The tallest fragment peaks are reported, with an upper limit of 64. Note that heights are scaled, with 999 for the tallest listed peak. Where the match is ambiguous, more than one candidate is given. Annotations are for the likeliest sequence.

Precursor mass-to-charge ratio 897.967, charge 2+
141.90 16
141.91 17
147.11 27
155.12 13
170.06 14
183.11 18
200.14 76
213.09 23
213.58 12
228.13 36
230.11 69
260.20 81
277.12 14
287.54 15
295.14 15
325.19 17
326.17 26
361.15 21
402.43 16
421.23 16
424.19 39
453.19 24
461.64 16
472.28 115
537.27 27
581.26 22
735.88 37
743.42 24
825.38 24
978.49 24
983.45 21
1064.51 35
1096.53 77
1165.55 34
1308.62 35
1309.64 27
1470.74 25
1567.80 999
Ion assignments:
y1	147.11
y2	260.20
y4	472.28
y7	743.42
y13	1470.74
y13²⁺	735.88
y14	1567.80
b2	228.13
b3	325.19
a2	200.14
internal PD	213.09
internal LPD	326.17
internal PPEEQ	581.26
Peptide call: NLPPEEQMISALPDIK
Assignment confidence: probable
Chemical formula: C79H131N19O26S | Intensity explained: 70% | Bond coverage: 6 of 15 | Source protein: Protein phosphatase 1G (PPM1G, O15355) | Location: 410-425 | Measured neutral mass: 1793.919 Da | Stretches of unproven order: N1-L2, P4-I9, S10-L12, P13-D14

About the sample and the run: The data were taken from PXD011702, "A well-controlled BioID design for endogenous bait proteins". The sample comes from Homo sapiens. Recorded for this sample: strain: HCT116; material: cells; treatment: doxorubicin and biotin; dose: doxorubicin 1 µM; biotin 50 µM; time: 24 h; medium: McCoy's 5A with dialyzed FBS; extract: streptavidin enrichment of biotinylated proteins. Protease for the digest: trypsin. Instrument | Q Exactive. The peak lists were processed by MaxQuant, which moves fragments of known charge to their 1+ m/z.